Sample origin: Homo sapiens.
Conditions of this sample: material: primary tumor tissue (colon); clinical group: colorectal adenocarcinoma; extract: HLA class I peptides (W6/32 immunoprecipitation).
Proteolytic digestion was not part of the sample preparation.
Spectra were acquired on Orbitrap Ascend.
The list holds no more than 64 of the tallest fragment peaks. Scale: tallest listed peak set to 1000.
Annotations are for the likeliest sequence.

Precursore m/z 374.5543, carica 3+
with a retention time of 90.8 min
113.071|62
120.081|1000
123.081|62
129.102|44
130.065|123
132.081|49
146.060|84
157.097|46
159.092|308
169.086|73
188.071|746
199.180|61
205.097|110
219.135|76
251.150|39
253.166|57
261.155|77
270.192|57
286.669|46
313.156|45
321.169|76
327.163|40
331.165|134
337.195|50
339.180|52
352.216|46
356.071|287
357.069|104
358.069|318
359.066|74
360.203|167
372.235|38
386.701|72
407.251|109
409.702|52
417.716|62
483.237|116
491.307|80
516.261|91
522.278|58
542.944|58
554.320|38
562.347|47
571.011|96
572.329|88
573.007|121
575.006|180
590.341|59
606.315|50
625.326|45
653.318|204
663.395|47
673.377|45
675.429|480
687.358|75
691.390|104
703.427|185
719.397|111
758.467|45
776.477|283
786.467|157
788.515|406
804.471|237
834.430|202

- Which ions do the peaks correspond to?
  120.081 [imm(F)], 675.429 [a(6)], 159.092 [imm(W)], 703.427 [b(6)], 205.097 [y(1)], 572.329 [b(5)-H2O], 590.341 [b(5)], 562.347 [a(5)], 352.216 [b(6)^2+], 286.669 [b(5)-H2O^2+], 251.150 [b(4)-H2O^2+], 372.235 [b(3)]

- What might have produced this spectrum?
  RSKFALITW
Estimated confidence: probable

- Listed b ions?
  b3, b5 and b6.